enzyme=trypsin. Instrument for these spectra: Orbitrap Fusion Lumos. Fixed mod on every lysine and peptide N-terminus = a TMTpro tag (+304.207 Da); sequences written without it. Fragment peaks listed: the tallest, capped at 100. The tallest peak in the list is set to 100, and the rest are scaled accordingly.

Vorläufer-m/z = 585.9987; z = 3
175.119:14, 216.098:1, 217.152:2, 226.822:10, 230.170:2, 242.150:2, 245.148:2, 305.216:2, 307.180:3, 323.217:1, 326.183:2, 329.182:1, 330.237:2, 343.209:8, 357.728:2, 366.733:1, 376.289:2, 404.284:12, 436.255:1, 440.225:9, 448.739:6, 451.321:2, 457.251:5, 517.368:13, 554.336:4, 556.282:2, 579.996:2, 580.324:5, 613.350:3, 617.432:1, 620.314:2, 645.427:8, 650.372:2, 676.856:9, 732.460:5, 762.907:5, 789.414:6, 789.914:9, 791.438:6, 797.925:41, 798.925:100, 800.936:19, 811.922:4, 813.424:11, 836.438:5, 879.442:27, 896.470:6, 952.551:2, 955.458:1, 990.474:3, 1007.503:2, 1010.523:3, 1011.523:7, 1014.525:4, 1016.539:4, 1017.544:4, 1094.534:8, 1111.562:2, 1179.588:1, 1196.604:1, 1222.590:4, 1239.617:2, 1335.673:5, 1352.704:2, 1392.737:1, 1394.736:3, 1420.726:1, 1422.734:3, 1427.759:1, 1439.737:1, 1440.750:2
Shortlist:
* VLQSQPGERNPAR	99%
Modified residues: only the fixed ones
Chemical formula: C68[13C]7H127N23[15N]2O23
Calculated monoisotopic mass: 1754.9712 Da
Error: +1.7 ppm
Matched intensity: 40%
Cleavages seen: 9 of 12
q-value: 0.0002
Measured neutral mass: 1754.974 Da
Assignments: 879.442 (y8-NH3), 175.119 (y1), 517.368 (b2), 404.284 (b1), 440.225 (y4-NH3), 676.856 (y12++), 645.427 (b3), 343.209 (y3), 1094.534 (y10-NH3), 448.739 (y8++), 896.470 (y8), 791.438 (b12++), 580.324 (precursor-NH3+++), 732.460 (b4), 457.251 (y4), 1335.673 (y12-NH3), 1222.590 (y11-NH3), 613.350 (y5), 307.180 (y5++), 579.996 (precursor-H2O+++), 305.216 (cleaved tag), 556.282 (y10++), 1007.503 (y9-NH3), 650.372 (b9++), 1239.617 (y11), 376.289 (a1), 1111.562 (y10), 1352.704 (y12), 620.314 (y11++), 326.183 (y3-NH3), 329.182 (internal LQS), 617.432 (a3)